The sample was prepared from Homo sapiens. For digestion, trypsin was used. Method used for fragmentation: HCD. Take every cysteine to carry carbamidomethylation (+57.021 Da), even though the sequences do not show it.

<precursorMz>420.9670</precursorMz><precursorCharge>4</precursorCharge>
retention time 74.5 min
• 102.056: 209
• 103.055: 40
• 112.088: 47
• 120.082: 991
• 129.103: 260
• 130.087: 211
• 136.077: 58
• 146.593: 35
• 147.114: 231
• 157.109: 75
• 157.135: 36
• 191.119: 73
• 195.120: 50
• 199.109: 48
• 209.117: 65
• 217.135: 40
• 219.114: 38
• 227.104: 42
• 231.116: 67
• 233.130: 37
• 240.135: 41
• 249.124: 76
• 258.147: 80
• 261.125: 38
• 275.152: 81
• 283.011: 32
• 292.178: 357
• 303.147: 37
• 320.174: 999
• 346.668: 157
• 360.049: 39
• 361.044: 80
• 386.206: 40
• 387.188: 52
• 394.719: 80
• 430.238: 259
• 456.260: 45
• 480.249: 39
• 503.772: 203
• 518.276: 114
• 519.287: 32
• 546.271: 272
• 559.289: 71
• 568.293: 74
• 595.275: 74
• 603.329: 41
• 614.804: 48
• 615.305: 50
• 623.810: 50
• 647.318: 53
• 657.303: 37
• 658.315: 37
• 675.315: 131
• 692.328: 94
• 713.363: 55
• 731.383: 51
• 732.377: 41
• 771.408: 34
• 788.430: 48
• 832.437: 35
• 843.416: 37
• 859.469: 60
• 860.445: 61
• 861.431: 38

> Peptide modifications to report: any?
No, none.

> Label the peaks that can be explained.
147.114 → y_1 +K
788.430 → y_6
394.719 → y_6²⁺
859.469 → y_7 +A
430.238 → y_7²⁺
503.772 → y_8²⁺ +F
568.293 → y_9²⁺ +E
320.174 → b_2 +RY
209.117 → b_3²⁺ +P
546.271 → b_4 +E
675.315 → b_5 +E
129.103 → y_1-H2O
130.087 → y_1-NH3
258.147 → y_2-H2O
386.206 → y_3-H2O
387.188 → y_3-NH3
658.315 → y_5-NH3
771.408 → y_6-NH3
559.289 → y_9-H2O²⁺
623.810 → y_10-H2O²⁺
303.147 → b_2-NH3
657.303 → b_5-H2O
292.178 → a_2
518.276 → a_4
647.318 → a_5
191.119 → int(FA-CO)
199.109 → int(PE-CO)
219.114 → int(FA)
227.104 → int(PE)
233.130 → int(YP-CO)
261.125 → int(YP)
456.260 → int(ALRD)
102.056 → E immonium
112.088 → R-NH3 immonium
120.082 → F immonium
136.077 → Y immonium

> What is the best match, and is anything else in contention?
* RYPEEFALRDQEK: 0.99